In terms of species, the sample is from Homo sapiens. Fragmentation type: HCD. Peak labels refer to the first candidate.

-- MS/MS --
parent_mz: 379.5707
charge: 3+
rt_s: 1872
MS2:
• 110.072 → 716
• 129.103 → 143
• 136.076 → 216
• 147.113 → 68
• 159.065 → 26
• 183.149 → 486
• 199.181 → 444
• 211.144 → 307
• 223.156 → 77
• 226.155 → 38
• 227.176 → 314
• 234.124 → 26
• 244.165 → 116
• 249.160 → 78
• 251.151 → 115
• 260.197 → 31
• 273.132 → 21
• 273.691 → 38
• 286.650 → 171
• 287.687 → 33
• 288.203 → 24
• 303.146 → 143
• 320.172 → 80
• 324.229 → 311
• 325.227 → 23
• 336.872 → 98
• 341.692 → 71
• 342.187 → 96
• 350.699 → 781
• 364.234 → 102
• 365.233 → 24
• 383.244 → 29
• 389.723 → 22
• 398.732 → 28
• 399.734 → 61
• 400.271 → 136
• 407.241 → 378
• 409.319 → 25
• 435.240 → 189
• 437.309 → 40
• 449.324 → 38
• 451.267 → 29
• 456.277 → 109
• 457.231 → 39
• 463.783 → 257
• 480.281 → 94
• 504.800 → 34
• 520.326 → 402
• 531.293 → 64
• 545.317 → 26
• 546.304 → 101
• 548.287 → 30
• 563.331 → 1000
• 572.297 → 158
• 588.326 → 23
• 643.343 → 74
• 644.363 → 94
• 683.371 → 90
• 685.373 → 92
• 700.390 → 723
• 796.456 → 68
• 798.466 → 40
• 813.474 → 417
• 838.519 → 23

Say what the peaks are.
y1 (147.113) | y2 (244.165) | y3 (400.271) | y4 (563.331) | y5 (700.390) | y5++ (350.699) | y6 (813.474) | y6++ (407.241) | y7++ (463.783) | y8++ (520.326) | b2 (211.144) | b3 (324.229) | b4 (437.309) | b5++ (287.687) | y1-H2O (129.103) | y2-H2O (226.155) | y3-NH3 (383.244) | y4-H2O (545.317) | y4-NH3 (546.304) | y5-NH3++ (342.187) | y6-NH3++ (398.732) | a2 (183.149) | a4 (409.319) | internal LL-CO (199.181) | internal LH-CO (223.156) | internal LL (227.176) | internal LH (251.151) | internal YR (320.172) | internal LLH (364.234) | internal HYR (457.231) | imm H (110.072) | imm Y (136.076)

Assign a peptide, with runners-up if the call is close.
PLLLHYRPK (near certain, 99%)

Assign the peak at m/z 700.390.
m/z 700.390 corresponds to y5, i.e. the last 5 residues (HYRPK), charge 1+.

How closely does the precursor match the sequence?
Against the calculated m/z of 379.5695, the error is +3.2 ppm.

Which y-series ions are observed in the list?
y1, y2, y3, y4, y5, y6, y7 and y8.

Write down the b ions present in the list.
b2, b3, b4 and b5.